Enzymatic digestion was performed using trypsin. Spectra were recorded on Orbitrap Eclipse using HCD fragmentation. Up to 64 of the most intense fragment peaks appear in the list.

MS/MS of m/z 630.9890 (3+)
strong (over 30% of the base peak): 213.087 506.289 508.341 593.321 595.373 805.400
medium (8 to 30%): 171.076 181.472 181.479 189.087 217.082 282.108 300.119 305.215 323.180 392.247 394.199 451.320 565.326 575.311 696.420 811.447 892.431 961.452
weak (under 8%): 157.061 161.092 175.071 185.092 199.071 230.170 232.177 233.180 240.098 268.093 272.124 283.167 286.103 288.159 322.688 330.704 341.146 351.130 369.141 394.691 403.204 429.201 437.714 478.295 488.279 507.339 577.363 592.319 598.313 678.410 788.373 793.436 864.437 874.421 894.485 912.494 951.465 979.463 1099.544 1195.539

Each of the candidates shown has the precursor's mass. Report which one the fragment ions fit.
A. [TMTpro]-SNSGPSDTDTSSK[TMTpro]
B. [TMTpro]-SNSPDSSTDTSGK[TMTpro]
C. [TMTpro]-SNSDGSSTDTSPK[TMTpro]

Choice B ([TMTpro]-SNSPDSSTDTSGK[TMTpro]). Per candidate, the matched b and y ions number 4 for A, 13 for B and 5 for C.

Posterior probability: 0.99
What each peak is: 451.320 y1, 508.341 y2, 595.373 y3, 696.420 y4, 811.447 y5, 912.494 y6, 392.247 b1, 506.289 b2, 593.321 b3, 805.400 b5, 892.431 b6, 979.463 b7, 1195.539 b9, 577.363 y3-H2O, 678.410 y4-H2O, 793.436 y5-H2O, 894.485 y6-H2O, 488.279 b2-H2O, 575.311 b3-H2O, 788.373 b5-NH3, 874.421 b6-H2O, 961.452 b7-H2O, 478.295 a2, 565.326 a3, 864.437 a6, 951.465 a7, 157.061 internal-SS-H2O, 161.092 internal-ST-CO, 171.076 internal-ST-H2O, 175.071 internal-SS, 185.092 internal-SP, 189.087 internal-ST, 199.071 internal-TD-H2O, 213.087 internal-PD, 217.082 internal-TD, 282.108 internal-SPD-H2O, 300.119 internal-SPD, 305.215 whole tag